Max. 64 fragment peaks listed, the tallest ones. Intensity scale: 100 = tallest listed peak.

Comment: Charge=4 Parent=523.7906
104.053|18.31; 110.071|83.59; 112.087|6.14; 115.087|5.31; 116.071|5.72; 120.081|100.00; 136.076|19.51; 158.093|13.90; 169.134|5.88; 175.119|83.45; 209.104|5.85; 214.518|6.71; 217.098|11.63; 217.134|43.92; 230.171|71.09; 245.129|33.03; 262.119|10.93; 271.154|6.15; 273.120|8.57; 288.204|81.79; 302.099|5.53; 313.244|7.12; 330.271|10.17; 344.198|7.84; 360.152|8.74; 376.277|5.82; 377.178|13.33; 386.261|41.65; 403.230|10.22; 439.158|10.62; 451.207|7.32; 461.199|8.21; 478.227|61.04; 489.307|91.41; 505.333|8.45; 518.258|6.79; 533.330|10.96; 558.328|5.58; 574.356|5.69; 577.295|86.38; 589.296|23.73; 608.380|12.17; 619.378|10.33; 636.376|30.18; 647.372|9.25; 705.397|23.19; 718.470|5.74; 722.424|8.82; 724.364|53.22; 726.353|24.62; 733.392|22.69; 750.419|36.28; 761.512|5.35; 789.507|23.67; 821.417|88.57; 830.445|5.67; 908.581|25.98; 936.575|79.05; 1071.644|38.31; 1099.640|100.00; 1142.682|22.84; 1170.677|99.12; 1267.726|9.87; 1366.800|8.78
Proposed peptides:
1. (tmt)-MK(tmt)AFYAPVHADDLR (secure, 99%)
Elemental formula: C90[13C]8H152N22[15N]2O24S
Mass error: -0.4 ppm
Organism: Homo sapiens
Order not shown by the fragments: M1-K2
Identified fragments: 120.081 -> immonium F | 1099.640 -> b5+ | 1170.677 -> b6+ | 110.071 -> immonium H | 175.119 -> y1+ | 288.204 -> y2+ | 936.575 -> b4+ | 230.171 -> cleaved tag | 1071.644 -> a5+ | 908.581 -> a4+ | 726.353 -> y6+ | 589.296 -> y5+ | 789.507 -> b3+ | 1142.682 -> a6+ | 136.076 -> immonium Y | 104.053 -> immonium M | 158.093 -> y1-NH3+ | 439.158 -> int. HADD | 403.230 -> y3+ | 1267.726 -> b7+ | 1366.800 -> b8+ | 518.258 -> y4+ | 112.087 -> immonium R-NH3 | 209.104 -> int. HA | 718.470 -> b2+ | 302.099 -> int. ADD | 761.512 -> a3+

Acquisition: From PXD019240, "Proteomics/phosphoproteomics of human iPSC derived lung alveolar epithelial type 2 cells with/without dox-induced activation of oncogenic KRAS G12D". The sample under study is from Homo sapiens. Recorded for this sample: strain: iPSC line with NKX2-1 GFP and SFTPC tdTomato reporters; material: iPSC-derived alveolar epithelial type 2 cells; genotype: doxycycline-inducible KRAS G12D in AAVS1; extract: whole proteome; tmt mix: doxycycline vs vehicle. Proteins were proteolysed with trypsin. These spectra were measured on Q Exactive HF-X. Charge deconvolution was applied to those fragments whose charge was readable.